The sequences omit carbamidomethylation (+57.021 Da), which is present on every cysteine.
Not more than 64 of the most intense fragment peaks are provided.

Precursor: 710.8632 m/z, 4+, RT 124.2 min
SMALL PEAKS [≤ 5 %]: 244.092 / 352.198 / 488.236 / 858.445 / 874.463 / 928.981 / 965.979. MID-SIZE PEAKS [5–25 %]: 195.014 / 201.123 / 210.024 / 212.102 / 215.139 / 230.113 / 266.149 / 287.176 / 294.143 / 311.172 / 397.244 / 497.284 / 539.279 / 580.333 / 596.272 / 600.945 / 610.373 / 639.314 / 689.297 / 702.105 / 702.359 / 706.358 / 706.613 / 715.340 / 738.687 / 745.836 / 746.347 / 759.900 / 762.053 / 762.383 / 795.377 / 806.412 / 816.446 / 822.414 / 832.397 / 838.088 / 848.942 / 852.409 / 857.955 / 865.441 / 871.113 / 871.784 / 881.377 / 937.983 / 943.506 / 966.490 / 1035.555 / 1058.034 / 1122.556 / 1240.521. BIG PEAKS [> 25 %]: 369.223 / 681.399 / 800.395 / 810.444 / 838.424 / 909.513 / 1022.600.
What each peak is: y_3 (369.22) | y_4 (497.28) | y_5 (610.37) | y_6 (681.40) | y_7 (810.44) | y_8 (909.51) | y_9 (1022.60) | y_10²⁺ (580.33) | y_13²⁺ (759.90) | y_14²⁺ (816.45) | y_16²⁺ (937.98) | y_20³⁺ (762.05) | y_21³⁺ (800.40) | y_22³⁺ (838.09) | y_23³⁺ (871.11) | b_2 (230.11) | y_3-NH3 (352.20) | y_15-NH3²⁺ (865.44) | y_16-H2O²⁺ (928.98) | b_2-H2O (212.10) | b_3-H2O (311.17) | b_5-H2O (539.28) | b_11-H2O²⁺ (596.27) | b_15-H2O²⁺ (832.40) | precursor-H2O⁴⁺ (706.36) | precursor-NH3⁴⁺ (706.61) | int(TV) (201.12) | int(QD) (244.09) | y_20³⁺ isotope (762.38)
Proposed peptide: QTVIDGQSHQDLPFDHLVEALQPPR 0.99
Mods: none; Mass error: -0.6 ppm; Intensity explained: 60%; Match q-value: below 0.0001; Protein: PvdL (pvdL, Q9I157); Position in protein: 2042-2066; Protein's organism: Pseudomonas aeruginosa; Residues whose order the peaks leave open: Q1-T2, G6-H9, Q10-D11, P13-D15, P23-R25

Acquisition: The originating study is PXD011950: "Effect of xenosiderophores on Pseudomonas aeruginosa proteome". Source organism: Pseudomonas aeruginosa PAO1. Sample conditions: strain: PAO1; material: cell lysate; medium: iron-starvation medium. The proteins had been digested by trypsin. Data acquired on Q Exactive.